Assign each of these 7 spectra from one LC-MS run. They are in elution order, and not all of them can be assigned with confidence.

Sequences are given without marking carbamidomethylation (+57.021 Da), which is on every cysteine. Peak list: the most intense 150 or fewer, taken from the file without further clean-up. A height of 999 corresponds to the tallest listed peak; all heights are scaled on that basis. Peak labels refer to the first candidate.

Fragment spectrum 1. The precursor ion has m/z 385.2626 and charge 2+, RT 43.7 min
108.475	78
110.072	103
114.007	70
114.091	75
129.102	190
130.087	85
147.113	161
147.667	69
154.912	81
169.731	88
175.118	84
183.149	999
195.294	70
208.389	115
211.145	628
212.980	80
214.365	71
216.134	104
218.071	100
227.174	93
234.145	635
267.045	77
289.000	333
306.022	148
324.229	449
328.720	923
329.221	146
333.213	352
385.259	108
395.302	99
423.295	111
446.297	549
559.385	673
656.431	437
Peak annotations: y1 +K = 147.113; y2 +S = 234.145; y3 +V = 333.213; y4 +L = 446.297; y5 +L = 559.385; y6 +P = 656.431; y6^2+ = 328.720; b2 +LP = 211.145; b3 +L = 324.229; y1-H2O = 129.102; y1-NH3 = 130.087; y2-H2O = 216.134; a2 = 183.149; int LL = 227.174; int PLLV = 423.295; y6^2+ iso1 = 329.221
Best hit: LPLLVSK
Reliability: toss-up
Runners-up: LPILVSK (toss-up); LPLLSVK (long shot)

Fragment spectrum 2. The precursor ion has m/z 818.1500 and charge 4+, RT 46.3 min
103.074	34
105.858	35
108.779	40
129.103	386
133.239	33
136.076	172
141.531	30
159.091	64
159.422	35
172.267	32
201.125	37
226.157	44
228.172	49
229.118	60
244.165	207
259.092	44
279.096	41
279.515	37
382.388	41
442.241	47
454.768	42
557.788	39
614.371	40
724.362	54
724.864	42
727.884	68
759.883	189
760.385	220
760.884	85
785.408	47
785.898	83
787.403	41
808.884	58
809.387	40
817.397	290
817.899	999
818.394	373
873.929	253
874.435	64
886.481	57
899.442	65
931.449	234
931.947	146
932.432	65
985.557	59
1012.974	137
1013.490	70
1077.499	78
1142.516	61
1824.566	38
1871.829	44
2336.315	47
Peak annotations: y2 +PK = 244.165; y12^2+ = 724.362; y13^2+ +A = 759.883; y15^2+ +LD = 873.929; y16^2+ +D = 931.449; y17^2+ +Y = 1012.974; y18^2+ +E = 1077.499; b2 +VK = 228.172; b5 +VWT = 614.371; b8 +SGQ = 886.481; b9 +V = 985.557; b10^2+ +E = 557.788; y1-H2O = 129.103; y2-H2O = 226.157; y13-CH4SO^2+ = 727.884; y14-NH3^2+ = 808.884; int VE-CO = 201.125; int VE = 229.118; int EE = 259.092; int YD = 279.096; Imm-Y = 136.076; Imm-W = 159.091; y12^2+ iso1 = 724.864; y13^2+ iso1 = 760.385; y13^2+ iso2 = 760.884; y14-NH3^2+ iso1 = 809.387; y15^2+ iso1 = 874.435; y16^2+ iso1 = 931.947
Best hit: VKVWTSGQVEEYDLDADDINSRVEM[Oxidation]KPK as its M+2 isotope
Reliability: very likely

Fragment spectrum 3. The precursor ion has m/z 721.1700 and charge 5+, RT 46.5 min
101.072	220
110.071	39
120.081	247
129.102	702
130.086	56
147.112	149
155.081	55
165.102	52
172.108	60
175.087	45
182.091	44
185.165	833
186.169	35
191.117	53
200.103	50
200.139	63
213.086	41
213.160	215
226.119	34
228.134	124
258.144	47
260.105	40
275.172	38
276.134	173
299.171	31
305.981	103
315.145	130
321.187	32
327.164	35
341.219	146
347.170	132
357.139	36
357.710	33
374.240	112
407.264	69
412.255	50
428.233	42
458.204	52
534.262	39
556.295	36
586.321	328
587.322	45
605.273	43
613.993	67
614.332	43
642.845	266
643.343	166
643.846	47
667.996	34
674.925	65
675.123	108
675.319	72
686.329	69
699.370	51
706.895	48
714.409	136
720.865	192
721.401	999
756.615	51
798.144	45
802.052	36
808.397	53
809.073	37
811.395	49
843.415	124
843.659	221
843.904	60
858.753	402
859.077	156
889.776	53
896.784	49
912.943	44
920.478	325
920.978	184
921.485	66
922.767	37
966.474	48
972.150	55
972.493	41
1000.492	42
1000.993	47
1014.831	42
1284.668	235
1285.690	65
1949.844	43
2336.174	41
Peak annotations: y1 +K = 147.112; y6 = 714.409; y6^2+ = 357.710; y11 = 1284.668; y11^2+ = 642.845; y12^2+ +K = 706.895; y1-H2O = 129.102; y1-NH3 = 130.086; y5-H2O^2+ = 299.171; y11^2+ iso1 = 643.343; y11^2+ iso2 = 643.846
Best hit: GDEIALDASISGSPYPTITWIKDENVIVPEEIK as its M+2 isotope
Reliability: toss-up

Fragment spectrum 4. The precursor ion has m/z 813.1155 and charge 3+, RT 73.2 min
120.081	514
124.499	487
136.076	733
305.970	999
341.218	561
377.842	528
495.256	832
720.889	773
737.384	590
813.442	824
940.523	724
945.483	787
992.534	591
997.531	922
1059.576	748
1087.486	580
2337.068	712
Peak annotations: y5 = 495.256; y7 +EI = 737.384; y9 +AH = 945.483; y14^2+ = 720.889; y20^2+ = 992.534; b3 +[Acetyl]-KGL = 341.218; b9 = 940.523; b10 +G = 997.531; Imm-F = 120.081
Best hit: [Acetyl]-KGLIAAICAGPTALLAHEIGFGSK
Reliability: long shot

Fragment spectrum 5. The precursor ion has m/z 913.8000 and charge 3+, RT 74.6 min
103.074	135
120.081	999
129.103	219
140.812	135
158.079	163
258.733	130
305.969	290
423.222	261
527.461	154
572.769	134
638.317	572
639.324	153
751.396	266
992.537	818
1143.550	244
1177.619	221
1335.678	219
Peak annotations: y3 +FEK = 423.222; y5 +SQ = 638.317; y6 +L = 751.396; y9 +GAI = 992.537; y11 +NA = 1177.619; y13 +SA = 1335.678; b11 = 1143.550; y1-H2O = 129.103; Imm-F = 120.081; y5 iso1 = 639.324
Best hit: LGEKLTADDEAFLSANAGAILSQFEK as its M+1 isotope
Reliability: very likely

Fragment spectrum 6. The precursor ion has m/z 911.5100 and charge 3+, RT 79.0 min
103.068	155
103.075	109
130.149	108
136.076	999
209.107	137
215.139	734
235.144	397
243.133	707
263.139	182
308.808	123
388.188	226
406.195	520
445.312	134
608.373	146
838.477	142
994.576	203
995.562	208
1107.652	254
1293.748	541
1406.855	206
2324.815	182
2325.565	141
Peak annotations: y4 = 445.312; y5 +Y = 608.373; y7 +MV = 838.477; y9 +GV = 994.576; y10 +L = 1107.652; y12 +SV = 1293.748; y13 +L = 1406.855; b2 +EI = 243.133; b3 +Y = 406.195; b3-H2O = 388.188; a2 = 215.139; int YV-CO = 235.144; int YV = 263.139; Imm-Y = 136.076
Best hit: EIYVISAETFTALSVLGVMVYGIKK as its M+1 isotope
Reliability: very likely

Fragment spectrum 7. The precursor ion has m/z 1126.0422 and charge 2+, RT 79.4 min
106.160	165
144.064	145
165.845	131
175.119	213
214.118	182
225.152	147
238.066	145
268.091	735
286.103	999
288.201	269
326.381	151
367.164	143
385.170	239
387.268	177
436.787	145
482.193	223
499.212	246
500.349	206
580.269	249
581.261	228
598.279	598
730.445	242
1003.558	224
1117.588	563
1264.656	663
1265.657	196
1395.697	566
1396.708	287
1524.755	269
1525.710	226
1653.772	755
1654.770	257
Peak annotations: y1 +R = 175.119; y2 +L = 288.201; y3 +V = 387.268; y4 +L = 500.349; y6 +TE = 730.445; y8 +CI = 1003.558; y9 +N = 1117.588; y10 +F = 1264.656; y11 +M = 1395.697; y12 +E = 1524.755; y13 +E = 1653.772; b2 +[Acetyl]-EN = 286.103; b3 +V = 385.170; b4 +N = 499.212; b5 +V = 598.279; b2-H2O = 268.091; b3-H2O = 367.164; b4-NH3 = 482.193; b5-H2O = 580.269; b5-NH3 = 581.261; a1 = 144.064; int NV = 214.118; y10 iso1 = 1265.657; y11 iso1 = 1396.708; y13 iso1 = 1654.770
Best hit: [Acetyl]-ENVNVEEMFNCITELVLR
Reliability: likely

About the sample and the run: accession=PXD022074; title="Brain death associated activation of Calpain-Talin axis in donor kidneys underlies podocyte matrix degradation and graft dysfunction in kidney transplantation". Sample origin: Homo sapiens. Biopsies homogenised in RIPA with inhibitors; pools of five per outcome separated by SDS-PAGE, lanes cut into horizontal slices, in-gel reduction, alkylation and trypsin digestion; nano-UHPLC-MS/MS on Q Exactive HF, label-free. Recorded for this sample: run type: fraction series; material: kidney cortex biopsy, pooled; fraction: gel slice 20. Proteins were digested with trypsin. MS/MS acquired on Q Exactive HF.